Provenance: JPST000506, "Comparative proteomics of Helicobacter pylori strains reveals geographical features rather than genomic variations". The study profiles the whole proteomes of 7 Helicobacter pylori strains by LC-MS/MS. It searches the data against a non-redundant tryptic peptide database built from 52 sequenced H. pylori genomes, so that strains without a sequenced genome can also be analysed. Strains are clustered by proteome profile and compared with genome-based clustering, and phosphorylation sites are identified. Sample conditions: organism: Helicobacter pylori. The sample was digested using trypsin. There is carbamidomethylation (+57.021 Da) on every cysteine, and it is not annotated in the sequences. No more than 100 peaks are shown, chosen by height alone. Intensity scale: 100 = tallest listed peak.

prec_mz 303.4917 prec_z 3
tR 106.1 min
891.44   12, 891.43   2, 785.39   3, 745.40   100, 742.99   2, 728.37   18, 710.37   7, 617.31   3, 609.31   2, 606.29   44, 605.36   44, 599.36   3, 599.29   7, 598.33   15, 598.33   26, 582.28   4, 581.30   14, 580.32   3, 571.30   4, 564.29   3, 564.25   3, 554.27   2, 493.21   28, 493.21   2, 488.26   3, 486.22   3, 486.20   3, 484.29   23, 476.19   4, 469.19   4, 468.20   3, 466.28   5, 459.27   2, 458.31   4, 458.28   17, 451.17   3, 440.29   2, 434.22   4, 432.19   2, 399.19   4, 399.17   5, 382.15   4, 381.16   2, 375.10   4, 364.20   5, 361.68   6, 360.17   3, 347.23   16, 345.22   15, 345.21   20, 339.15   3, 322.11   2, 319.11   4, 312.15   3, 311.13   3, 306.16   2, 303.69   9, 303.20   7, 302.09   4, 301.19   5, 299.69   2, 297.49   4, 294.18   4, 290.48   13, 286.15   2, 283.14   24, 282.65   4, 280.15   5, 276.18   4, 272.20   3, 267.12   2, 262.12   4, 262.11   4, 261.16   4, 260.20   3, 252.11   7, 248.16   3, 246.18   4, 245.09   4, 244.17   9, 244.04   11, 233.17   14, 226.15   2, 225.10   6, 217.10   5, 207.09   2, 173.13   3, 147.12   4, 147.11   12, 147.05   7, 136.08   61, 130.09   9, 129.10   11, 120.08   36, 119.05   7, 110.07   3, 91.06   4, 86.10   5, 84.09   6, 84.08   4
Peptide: YFNHSLK
Probability: 99%
Modifications: none
Theoretical neutral mass: 907.4552 Da
Mass error: -2.1 ppm
Cleavages seen: 6 of 6
Protein match: Methionine--tRNA ligase (metG, P56127)
Position in protein: 371-377
Measured neutral mass: 907.453 Da
Interpreted peaks: y6 = 745.40, immonium Y = 136.08, immonium F = 120.08, y5 = 598.33, a2 = 283.14, y4 = 484.29, y6-NH3 = 728.37, y3 = 347.23, y5-NH3 = 581.30, y1 = 147.11, y1-H2O = 129.10, y1-NH3 = 130.09, int. NH = 252.11, int. HS = 225.10, immonium L/I = 86.10, y6-H2O²⁺ = 364.20, y4-H2O = 466.28, precursor-H2O³⁺ = 297.49, immonium K-NH3 = 84.08, y2 = 260.20, immonium H = 110.07, y5-H2O = 580.32, int. HS-H2O = 207.09